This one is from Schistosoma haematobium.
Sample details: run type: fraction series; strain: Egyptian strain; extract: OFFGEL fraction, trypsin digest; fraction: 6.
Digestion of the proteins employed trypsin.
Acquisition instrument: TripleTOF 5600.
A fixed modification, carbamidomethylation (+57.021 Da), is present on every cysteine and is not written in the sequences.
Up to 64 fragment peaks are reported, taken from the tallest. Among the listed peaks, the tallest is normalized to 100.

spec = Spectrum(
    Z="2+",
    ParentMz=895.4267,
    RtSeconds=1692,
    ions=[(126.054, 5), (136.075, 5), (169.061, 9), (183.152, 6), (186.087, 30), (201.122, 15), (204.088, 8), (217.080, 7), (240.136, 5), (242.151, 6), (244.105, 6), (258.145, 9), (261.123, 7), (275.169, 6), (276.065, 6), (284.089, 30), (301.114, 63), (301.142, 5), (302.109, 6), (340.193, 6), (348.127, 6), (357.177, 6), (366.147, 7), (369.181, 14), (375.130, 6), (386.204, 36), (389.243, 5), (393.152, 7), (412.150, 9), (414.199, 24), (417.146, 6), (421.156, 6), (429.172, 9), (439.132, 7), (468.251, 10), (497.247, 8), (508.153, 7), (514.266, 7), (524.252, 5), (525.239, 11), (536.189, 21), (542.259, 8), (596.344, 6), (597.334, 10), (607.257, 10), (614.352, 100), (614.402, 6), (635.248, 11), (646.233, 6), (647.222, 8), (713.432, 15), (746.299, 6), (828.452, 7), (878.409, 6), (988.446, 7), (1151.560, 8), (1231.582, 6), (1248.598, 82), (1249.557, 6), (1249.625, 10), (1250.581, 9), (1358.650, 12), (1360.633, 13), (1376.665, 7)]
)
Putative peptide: GQDIQPYCDVPLEQK
Chance of being right: 0.99
Elemental formula: C77H120N20O27S
Calculated monoisotopic mass: 1788.8352 Da
Precursor mass error: +2.0 ppm
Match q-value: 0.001
Order not shown by the fragments: G1-Q2, Y7-C8, P11-E13, Q14-K15
Explained peaks: y2+ at 275.169; y5+ at 614.352; y6+ at 713.432; y7+ at 828.452; y9+ at 1151.560; y10+ at 1248.598; y11+ at 1376.665; b2+ at 186.087; b3+ at 301.114; b4+ at 414.199; b5+ at 542.259; y2-NH3+ at 258.145; y3-H2O+ at 386.204; y5-H2O+ at 596.344; y5-NH3+ at 597.334; y10-NH3+ at 1231.582; y11-H2O+ at 1358.650; b2-NH3+ at 169.061; b3-NH3+ at 284.089; b5-H2O+ at 524.252; b5-NH3+ at 525.239; a5+ at 514.266; IQ internal at 242.151; PY internal at 261.123; CD internal at 276.065; PLE internal at 340.193; QDI internal at 357.177; CDV internal at 375.130; PYC internal at 421.156; YCD internal at 439.132; PLEQ internal at 468.251; PYCD internal at 536.189; PYCDV internal at 635.248; imm(Y) at 136.075